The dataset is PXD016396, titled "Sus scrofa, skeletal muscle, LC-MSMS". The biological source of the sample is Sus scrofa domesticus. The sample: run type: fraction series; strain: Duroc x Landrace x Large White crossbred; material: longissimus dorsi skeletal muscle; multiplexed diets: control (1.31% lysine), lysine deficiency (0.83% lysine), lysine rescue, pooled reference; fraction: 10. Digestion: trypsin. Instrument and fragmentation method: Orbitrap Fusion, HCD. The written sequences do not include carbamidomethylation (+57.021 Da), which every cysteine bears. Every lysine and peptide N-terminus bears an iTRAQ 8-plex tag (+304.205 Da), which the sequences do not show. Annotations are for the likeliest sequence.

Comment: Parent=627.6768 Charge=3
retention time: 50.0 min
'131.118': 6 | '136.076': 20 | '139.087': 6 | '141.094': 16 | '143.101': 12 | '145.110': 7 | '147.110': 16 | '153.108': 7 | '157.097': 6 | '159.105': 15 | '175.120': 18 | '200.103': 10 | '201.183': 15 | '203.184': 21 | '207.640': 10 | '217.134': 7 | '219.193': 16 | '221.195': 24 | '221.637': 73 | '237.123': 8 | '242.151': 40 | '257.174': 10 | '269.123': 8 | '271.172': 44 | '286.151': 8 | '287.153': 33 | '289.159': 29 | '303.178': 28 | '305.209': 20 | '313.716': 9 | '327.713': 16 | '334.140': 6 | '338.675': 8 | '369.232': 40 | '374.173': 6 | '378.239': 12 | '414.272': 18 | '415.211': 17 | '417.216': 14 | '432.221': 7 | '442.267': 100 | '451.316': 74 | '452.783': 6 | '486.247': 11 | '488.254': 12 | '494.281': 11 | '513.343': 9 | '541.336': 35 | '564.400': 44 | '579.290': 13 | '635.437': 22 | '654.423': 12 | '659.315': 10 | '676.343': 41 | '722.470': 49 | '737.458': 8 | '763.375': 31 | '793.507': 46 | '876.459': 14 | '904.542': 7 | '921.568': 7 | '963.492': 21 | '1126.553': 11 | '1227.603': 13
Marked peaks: y1 +R = 175.120 | y2 +Q = 303.178 | y3 +E = 432.221 | y4 +F = 579.290 | y5 +P = 676.343 | y5 2+ = 338.675 | y6 +S = 763.375 | y7 +L = 876.459 | y8 +S = 963.492 | y9 +Y = 1126.553 | y10 +T = 1227.603 | b1 +H = 442.267 | b1 2+ = 221.637 | b2 +V = 541.336 | b2 2+ = 271.172 | b3 +I = 654.423 | b3 2+ = 327.713 | b4 2+ +T = 378.239 | y2-NH3 = 286.151 | y5-NH3 = 659.315 | b4-H2O = 737.458 | b4-H2O 2+ = 369.232 | b6-H2O 2+ = 494.281 | a2 = 513.343 | int PFE = 374.173 | Y immonium = 136.076
First choice: HVITYSLSPFEQR, very strong, 99%
Mass error: -0.7 ppm; Cleavages seen: 12 of 12; Order not shown by the fragments: none